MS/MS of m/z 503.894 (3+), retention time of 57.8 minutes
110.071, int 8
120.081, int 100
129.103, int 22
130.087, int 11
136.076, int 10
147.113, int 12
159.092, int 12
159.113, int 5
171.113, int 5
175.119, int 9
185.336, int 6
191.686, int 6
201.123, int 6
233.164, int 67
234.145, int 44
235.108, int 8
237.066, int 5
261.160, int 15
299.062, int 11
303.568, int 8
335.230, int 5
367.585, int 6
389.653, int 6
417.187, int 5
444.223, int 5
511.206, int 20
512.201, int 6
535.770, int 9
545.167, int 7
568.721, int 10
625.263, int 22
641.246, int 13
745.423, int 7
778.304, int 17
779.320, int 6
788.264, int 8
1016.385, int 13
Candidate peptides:
1. FILDGWHEM(diox)DSK	very likely, 85%
Mods: dioxidation on M9 | Calculated mass: 1508.6606 Da | Explained intensity: 73%
Matched peaks:
| m/z | ion |
|---|---|
| 120.081 | Imm-F |
| 233.164 | a2 |
| 234.145 | y2 |
| 625.263 | y10^2 |
| 129.103 | y1-H2O |
| 511.206 | y8^2 |
| 778.304 | y6 |
| 261.160 | b2 |
| 641.246 | y5 |
| 159.092 | Imm-W |
| 147.113 | y1 |
| 130.087 | y1-NH3 |
| 568.721 | y9^2 |
| 110.071 | Imm-H |
| 545.167 | internal HEM(diox)D |
| 389.653 | y6^2 |
| 512.201 | y4 |

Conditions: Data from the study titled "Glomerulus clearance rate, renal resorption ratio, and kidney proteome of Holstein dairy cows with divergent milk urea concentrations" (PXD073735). Organism: Bos taurus. Sample details: strain: German Holstein; material: kidney cortex and medulla; medium: total mixed ration, 15% crude protein. Digestion: trypsin. Mass spectrometer used: Q Exactive HF.